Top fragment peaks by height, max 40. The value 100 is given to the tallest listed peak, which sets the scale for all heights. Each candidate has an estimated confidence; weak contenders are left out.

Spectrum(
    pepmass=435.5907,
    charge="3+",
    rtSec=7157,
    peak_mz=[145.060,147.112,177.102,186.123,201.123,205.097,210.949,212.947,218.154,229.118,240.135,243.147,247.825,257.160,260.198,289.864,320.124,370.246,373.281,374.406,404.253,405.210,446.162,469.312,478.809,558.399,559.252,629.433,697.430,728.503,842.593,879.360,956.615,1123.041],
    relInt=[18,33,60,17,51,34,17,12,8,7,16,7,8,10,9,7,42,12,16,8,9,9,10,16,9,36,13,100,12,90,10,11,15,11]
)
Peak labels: 147.112 y1, 260.198 y2, 373.281 y3, 558.399 y4, 629.433 y5, 728.503 y6, 956.615 y8, 478.809 y8++, 145.060 b2, 446.162 b5-H2O, 559.252 b6-H2O, 177.102 internal GF-CO, 201.123 internal DI-CO, 205.097 internal GF, 229.118 internal DI, 257.160 internal AK(+57.02), 320.124 internal GFD, 370.246 internal AK(+57.02)I, 469.312 internal IVAK(+57.02)
Potential peptides:
1. GSGFDIVAK(+57.02)ILK	0.90
Elemental formula: C60H101N15O17
Monoisotopic mass: 1303.7500 Da
Precursor mass error: +0.2 ppm
Matched intensity: 78%
Species: Bdellovibrio bacteriovorus
Measured neutral mass: 1303.750 Da
Order not fixed by the main ion series: G1-S2, G3-F4, D5-I6

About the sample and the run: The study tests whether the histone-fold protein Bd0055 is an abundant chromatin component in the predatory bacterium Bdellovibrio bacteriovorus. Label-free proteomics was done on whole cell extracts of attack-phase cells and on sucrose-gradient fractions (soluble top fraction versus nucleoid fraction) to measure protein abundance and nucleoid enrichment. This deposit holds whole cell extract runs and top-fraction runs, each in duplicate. Conditions of this sample: organism: Bdellovibrio bacteriovorus; material: cells; extract: whole cell extract; method: Q Exactive, HCD, 120 min gradient. The proteins had been digested by trypsin. Fragmentation technique: HCD.